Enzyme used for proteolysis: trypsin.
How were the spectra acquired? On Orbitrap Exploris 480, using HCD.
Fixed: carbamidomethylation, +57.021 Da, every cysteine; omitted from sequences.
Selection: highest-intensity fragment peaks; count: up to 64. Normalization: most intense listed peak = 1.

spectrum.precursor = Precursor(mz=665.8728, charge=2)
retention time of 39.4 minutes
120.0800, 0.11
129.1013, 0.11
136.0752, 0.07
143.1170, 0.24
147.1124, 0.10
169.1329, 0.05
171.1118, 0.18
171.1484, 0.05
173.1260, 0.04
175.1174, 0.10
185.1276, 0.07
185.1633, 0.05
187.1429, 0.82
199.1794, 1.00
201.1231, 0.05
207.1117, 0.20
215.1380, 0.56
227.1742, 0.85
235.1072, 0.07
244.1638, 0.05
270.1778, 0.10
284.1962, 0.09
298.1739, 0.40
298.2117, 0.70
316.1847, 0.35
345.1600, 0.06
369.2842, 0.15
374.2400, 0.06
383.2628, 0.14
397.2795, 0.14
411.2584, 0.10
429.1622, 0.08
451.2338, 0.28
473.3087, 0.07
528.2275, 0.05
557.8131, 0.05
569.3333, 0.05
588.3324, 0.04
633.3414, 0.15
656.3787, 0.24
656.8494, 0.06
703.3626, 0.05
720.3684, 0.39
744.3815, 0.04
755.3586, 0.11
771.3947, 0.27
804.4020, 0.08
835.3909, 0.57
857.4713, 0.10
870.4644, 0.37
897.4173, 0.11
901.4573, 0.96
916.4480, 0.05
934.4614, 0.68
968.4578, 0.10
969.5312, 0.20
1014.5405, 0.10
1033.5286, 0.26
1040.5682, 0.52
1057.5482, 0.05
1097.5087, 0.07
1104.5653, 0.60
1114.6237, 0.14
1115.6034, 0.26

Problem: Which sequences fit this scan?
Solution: LIAVVDSPM(+15.99)ITR (confidence 99%)

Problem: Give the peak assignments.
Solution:
175.1174: y1
633.3414: y5
720.3684: y6
835.3909: y7
934.4614: y8
1033.5286: y9
1104.5653: y10
227.1742: b2
298.2117: b3
397.2795: b4
569.3333: y5-CH4SO
771.3947: y7-CH4SO
870.4644: y8-CH4SO
916.4480: y8-H2O
969.5312: y9-CH4SO
1040.5682: y10-CH4SO
199.1794: a2
369.2842: a4
270.1778: int(AVV)
284.1962: int(IAV)
383.2628: int(IAVV)

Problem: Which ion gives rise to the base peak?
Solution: The annotation at m/z 199.1794 is a2, which stands for the first 2 residues (LI), charge 1+, minus CO.